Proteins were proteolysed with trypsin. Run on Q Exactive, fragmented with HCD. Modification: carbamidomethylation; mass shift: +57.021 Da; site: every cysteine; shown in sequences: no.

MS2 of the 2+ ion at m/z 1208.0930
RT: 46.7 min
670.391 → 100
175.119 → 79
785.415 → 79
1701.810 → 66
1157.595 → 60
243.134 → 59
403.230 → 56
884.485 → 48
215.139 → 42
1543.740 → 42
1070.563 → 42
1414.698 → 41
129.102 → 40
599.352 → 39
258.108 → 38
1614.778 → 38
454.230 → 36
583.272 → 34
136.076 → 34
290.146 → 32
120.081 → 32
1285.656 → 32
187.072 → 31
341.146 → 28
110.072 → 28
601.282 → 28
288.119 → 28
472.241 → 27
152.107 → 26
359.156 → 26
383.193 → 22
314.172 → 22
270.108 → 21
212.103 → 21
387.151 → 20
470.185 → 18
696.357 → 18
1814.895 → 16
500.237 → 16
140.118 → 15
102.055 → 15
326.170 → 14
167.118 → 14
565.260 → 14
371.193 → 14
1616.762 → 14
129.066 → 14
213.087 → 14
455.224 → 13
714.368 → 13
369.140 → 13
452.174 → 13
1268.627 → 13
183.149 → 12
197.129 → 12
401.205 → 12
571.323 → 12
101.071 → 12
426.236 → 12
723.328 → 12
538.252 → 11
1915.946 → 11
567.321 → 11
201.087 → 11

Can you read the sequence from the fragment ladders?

The 2+ precursor ion, m/z 1208.0930, has neutral mass 2414.171 Da.

y series from the C-terminal end, starting value H2O + H+ (19.018):
y1 175.119: +156.101 = R
y2 290.146: +115.027 = D
y3 403.230: +113.084 = L/I
y? 599.352: +196.122 = a mass that would fit P + V
y? 670.391: +71.039 = A
y? 785.415: +115.024 = D
y? 884.485: +99.070 = V
y? 1070.563: +186.078 = W
y? 1157.595: +87.032 = S
y? 1285.656: +128.061 = Q
y? 1414.698: +129.042 = E
y? 1543.740: +129.042 = E
y? 1614.778: +71.038 = A
y? 1701.810: +87.032 = S
y? 1814.895: +113.085 = L/I
y? 1915.946: +101.051 = T
End of the y ladder to MH+: 499.23 = unidentified residues

The b series is read from the N-terminus and starts from a proton (1.007):
b2 243.134: +242.127 = a mass that would fit E + L/I, or K + N
b3 314.172: +71.038 = A
b4 371.193: +57.021 = G
b5 500.237: +129.044 = E
b6 601.282: +101.045 = T
b7 714.368: +113.086 = L/I

Sequence with mass gaps: [242.127 Da]AGETLSAEEQSWVDA[196.122 Da]LDR. Leu and Ile weigh the same, so both are written L.

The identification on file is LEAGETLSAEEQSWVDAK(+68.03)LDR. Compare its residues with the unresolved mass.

Gap 242.127 -> LE (242.127)
Gap 196.122 -> K(+68.03) (196.121)
The peptide's calculated mass is 2414.160 Da.

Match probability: 0.99
Peak labels:
- y1, 175.119
- y2, 290.146
- y3, 403.230
- y4, 599.352
- y5, 670.391
- y6, 785.415
- y7, 884.485
- y8, 1070.563
- y9, 1157.595
- y10, 1285.656
- y11, 1414.698
- y12, 1543.740
- y13, 1614.778
- y14, 1701.810
- y15, 1814.895
- y16, 1915.946
- b2, 243.134
- b3, 314.172
- b4, 371.193
- b5, 500.237
- b6, 601.282
- b7, 714.368
- y10-NH3, 1268.627
- b6-H2O, 583.272
- b7-H2O, 696.357
- a2, 215.139
- a5, 472.241
- int(AG), 129.066
- int(GE), 187.072
- int(EA), 201.087
- int(EQ), 258.108
- int(GET-H2O), 270.108
- int(GET), 288.119
- int(AGET), 359.156
- int(EEQ-H2O), 369.140
- int(DAK(+68.03)), 383.193
- int(EEQ), 387.151
- int(GETL), 401.205
- imm(Q), 101.071
- imm(E), 102.055